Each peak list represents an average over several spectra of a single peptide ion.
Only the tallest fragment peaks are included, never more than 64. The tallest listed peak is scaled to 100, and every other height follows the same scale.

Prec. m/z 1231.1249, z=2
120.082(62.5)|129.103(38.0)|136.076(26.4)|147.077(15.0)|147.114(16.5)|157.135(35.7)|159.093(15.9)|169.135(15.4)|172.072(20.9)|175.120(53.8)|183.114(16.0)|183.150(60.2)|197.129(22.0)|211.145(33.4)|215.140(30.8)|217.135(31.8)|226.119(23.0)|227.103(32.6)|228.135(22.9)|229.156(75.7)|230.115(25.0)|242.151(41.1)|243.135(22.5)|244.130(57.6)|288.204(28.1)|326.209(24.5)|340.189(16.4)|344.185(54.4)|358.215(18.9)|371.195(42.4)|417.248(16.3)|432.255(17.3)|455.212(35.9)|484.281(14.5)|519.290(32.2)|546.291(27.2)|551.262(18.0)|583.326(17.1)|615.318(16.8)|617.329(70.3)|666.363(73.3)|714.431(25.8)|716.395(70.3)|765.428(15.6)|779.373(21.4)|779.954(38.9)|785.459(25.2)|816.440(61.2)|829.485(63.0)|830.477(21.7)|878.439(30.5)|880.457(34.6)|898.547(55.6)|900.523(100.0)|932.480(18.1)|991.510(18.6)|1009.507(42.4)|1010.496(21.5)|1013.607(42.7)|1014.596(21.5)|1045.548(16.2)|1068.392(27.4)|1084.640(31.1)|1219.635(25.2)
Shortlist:
1) IQELMAQGM(+15.99)SSGQAIALVAEELR (prob. 0.95)
2) IQELM(+15.99)AQGMSSGQAIALVAEELR (prob. 0.05)
The fragments leave the site open.
Mods: oxidation on M9
Molecular formula: C103H177N29O36S2
Calculated mass: 2460.2352 Da
Matched intensity: 31%
Backbone bonds with an ion: 14 of 22
Protein match: UPF0181 protein YoaH (yoaH, P67338)
Protein positions: 20-42
Residues whose order the peaks leave open: I1-Q2, A6-Q13
Labelled peaks for the first candidate:
175.120: y1
242.151: b2
288.204: y2
371.195: b3
417.248: y3
484.281: b4
546.291: y4
615.318: b5
617.329: y5
716.395: y6
829.485: y7
830.477: y7 M+1
900.523: y8
1013.607: y9
1014.596: y9 M+1
1084.640: y10

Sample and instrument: Material from Escherichia coli was analysed. Fragmentation = HCD.